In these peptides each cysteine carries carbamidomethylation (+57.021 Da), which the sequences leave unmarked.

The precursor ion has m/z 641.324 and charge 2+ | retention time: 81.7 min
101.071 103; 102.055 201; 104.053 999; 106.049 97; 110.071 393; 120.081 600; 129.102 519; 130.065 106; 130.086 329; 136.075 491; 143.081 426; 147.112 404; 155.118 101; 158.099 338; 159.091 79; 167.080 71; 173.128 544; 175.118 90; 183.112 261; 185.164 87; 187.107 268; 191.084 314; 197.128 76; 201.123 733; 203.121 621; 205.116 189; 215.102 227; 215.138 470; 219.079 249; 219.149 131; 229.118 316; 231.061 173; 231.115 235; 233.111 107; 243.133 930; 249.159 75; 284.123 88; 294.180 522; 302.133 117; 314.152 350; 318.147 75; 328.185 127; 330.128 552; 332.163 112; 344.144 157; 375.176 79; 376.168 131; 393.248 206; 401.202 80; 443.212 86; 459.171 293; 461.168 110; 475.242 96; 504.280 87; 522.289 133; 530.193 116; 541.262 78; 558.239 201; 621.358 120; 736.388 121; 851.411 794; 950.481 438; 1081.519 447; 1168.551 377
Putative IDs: {"ISMVDDVEVFK": "very strong"}
Modified residues: none
Formula: C57H92N12O19S
Cleavages seen: 10 of 10
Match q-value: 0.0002
Source protein: BMA-XPO-1 (bma-xpo-1, A0A0H5S453)
Protein positions: 366-376
Neutral mass: 1280.633 Da
Annotated peaks:
101.071 103 = ?; 102.055 201 = imm(E); 104.053 999 = imm(M); 106.049 97 = ?; 110.071 393 = ?; 120.081 600 = imm(F); 129.102 519 = y1-H2O; 130.065 106 = ?; 130.086 329 = y1-NH3; 136.075 491 = ?; 143.081 426 = ?; 147.112 404 = y1; 155.118 101 = ?; 158.099 338 = ?; 159.091 79 = ?; 167.080 71 = ?; 173.128 544 = a2; 175.118 90 = ?; 183.112 261 = b2-H2O; 185.164 87 = ?; 187.107 268 = internal-VD-CO; 191.084 314 = internal-SM-CO; 197.128 76 = ?; 201.123 733 = b2; 203.121 621 = internal-MV-CO; 205.116 189 = ?; 215.102 227 = internal-VD; 215.138 470 = ?; 219.079 249 = internal-SM; 219.149 131 = ?; 229.118 316 = internal-VE; 231.061 173 = internal-DD; 231.115 235 = internal-MV; 233.111 107 = ?; 243.133 930 = ?; 249.159 75 = ?; 284.123 88 = ?; 294.180 522 = y2; 302.133 117 = ?; 314.152 350 = b3-H2O; 318.147 75 = internal-SMV; 328.185 127 = internal-VEV; 330.128 552 = internal-VDD; 332.163 112 = b3; 344.144 157 = internal-DVE; 375.176 79 = ?; 376.168 131 = ?; 393.248 206 = y3; 401.202 80 = ?; 443.212 86 = internal-DVEV; 459.171 293 = internal-DDVE; 461.168 110 = internal-MVDD; 475.242 96 = ?; 504.280 87 = y4-H2O; 522.289 133 = y4; 530.193 116 = ?; 541.262 78 = y9²⁺; 558.239 201 = ?; 621.358 120 = y5; 736.388 121 = y6; 851.411 794 = y7; 950.481 438 = y8; 1081.519 447 = y9; 1168.551 377 = y10

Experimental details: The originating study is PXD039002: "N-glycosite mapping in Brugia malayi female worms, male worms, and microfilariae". Taxon: Brugia malayi. Sample conditions: material: microfilariae; time: microfilariae; treatment: PNGase F deglycosylation in 18O water; extract: total tryptic peptides (no enrichment). Protease for the digest: trypsin. MS instrument: Q Exactive | fragmentation: HCD.